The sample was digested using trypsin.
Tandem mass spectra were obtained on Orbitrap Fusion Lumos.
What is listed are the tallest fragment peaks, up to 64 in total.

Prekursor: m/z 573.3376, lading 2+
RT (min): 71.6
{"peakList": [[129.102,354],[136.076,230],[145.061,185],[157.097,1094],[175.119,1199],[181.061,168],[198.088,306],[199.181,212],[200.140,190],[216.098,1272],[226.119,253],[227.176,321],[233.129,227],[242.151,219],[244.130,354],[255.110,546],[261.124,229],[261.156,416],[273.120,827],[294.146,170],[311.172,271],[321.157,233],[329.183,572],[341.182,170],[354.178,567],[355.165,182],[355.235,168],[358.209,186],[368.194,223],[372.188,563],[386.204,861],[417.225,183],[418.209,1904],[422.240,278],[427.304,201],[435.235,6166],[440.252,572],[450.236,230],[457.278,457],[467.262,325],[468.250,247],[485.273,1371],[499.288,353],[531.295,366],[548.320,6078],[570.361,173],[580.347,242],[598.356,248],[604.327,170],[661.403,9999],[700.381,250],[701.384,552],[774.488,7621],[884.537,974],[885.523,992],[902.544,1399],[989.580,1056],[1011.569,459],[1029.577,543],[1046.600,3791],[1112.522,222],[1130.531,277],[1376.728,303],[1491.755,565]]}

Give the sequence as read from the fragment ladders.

Precursor record: m/z 573.3376 | charge 2+ | neutral mass 1144.661 Da.

y series (read from the C-terminus; start 19.018, water plus a proton):
y1 175.119: +156.101 = R
y3 435.235: +260.116 = a gap (could be L/I + M(+15.99), or P + Y, in either order)
y4 548.320: +113.085 = L/I
y5 661.403: +113.083 = L/I
y6 774.488: +113.085 = L/I
y7 902.544: +128.056 = Q
y8 989.580: +87.036 = S
y9 1046.600: +57.020 = G
The last y ion falls 99.07 short of MH+, which corresponds to V

The b ions, taken from the N-terminus, build up from a proton (1.007):
b ion 157.097: +156.090 = a gap (could be R, or G + V, in either order)
b ion 244.130: +87.033 = S
b ion 372.188: +128.058 = Q
b ion 485.273: +113.085 = L/I
b ion 598.356: +113.083 = L/I

These steps get as far as VGSQLLL[260.116]R, leaving the gaps open. L stands for leucine or isoleucine, which have the same mass.

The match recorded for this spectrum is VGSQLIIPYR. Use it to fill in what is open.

260.116: PY, 260.116 by calculation
Its calculated mass is 1144.660 Da, and the precursor gives 1144.661.

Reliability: 99%
Assigned peaks:
y5	661.403
y6	774.488
y3	435.235
y4	548.320
y9	1046.600
y3-NH3	418.209
y7	902.544
b5	485.273
int(SQ)	216.098
y1	175.119
b2	157.097
y8	989.580
y7-NH3	885.523
int(GSQL)	386.204
int(GSQ)	273.120
int(SQL)	329.183
b4-H2O	354.178
b4	372.188
int(GSQ-H2O)	255.110
y9-NH3	1029.577
a5	457.278
y4-NH3	531.295
a2	129.102
b3	244.130
b5-H2O	467.262
int(LI)	227.176
int(SQ-H2O)	198.088
int(SQL-H2O)	311.172
b3-H2O	226.119
b6	598.356
b5-NH3	468.250
b6-H2O	580.347
y2-NH3	321.157
Imm-Y	136.076
int(PY)	261.124
int(PY-CO)	233.129
int(QL)	242.151
int(LI-CO)	199.181
int(GS)	145.061
y3-H2O	417.225
b4-NH3	355.165
a6	570.361
int(QLI)	355.235